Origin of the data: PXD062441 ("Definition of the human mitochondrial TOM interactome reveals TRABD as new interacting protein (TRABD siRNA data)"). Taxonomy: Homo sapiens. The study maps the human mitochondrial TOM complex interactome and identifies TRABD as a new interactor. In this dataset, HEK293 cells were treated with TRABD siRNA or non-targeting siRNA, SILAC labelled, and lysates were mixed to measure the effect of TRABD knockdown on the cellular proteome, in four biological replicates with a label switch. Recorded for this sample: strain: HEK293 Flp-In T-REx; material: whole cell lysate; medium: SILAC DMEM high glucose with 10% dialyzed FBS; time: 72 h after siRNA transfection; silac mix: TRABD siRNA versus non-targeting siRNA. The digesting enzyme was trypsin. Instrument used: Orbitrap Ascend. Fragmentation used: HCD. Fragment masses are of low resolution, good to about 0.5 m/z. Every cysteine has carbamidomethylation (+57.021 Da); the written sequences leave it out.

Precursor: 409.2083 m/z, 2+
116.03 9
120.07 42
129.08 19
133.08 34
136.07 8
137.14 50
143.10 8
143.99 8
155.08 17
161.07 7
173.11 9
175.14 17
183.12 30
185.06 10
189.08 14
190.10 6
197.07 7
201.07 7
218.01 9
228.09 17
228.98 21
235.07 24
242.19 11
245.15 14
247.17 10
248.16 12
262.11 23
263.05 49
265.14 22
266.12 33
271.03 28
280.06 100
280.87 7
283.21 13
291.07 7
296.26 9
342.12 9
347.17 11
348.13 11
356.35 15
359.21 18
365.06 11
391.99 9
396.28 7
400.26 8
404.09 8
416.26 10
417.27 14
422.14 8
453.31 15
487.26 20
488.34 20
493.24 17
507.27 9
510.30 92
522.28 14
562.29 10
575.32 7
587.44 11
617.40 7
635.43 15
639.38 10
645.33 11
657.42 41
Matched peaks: 155.08 y1 +K(+8.01) | 283.21 y2 +Q | 396.28 y3 +L | 453.31 y4 +G | 510.30 y5 +G | 657.42 y6 +F | 365.06 b3 +CFG | 422.14 b4 +G | 137.14 y1-H2O | 265.14 y2-H2O | 291.07 b2-NH3 | 347.17 b3-H2O | 404.09 b4-H2O | 645.33 b6-H2O | 133.08 a1 | 280.06 a2 | 400.26 precursor-H2O++ | 120.07 immonium F
Proposed sequence: CFGGLQK(+8.01)
Posterior probability: 99%
PTMs: a heavy SILAC label on K7
Formula: C29[13C]6H56N8[15N]2O10S
Theoretical neutral mass: 816.4044 Da
Error: -2.8 ppm
Matched intensity: 43%
Organism: Homo sapiens
Precursor neutral mass: 816.402 Da
Order not fixed by the main ion series: none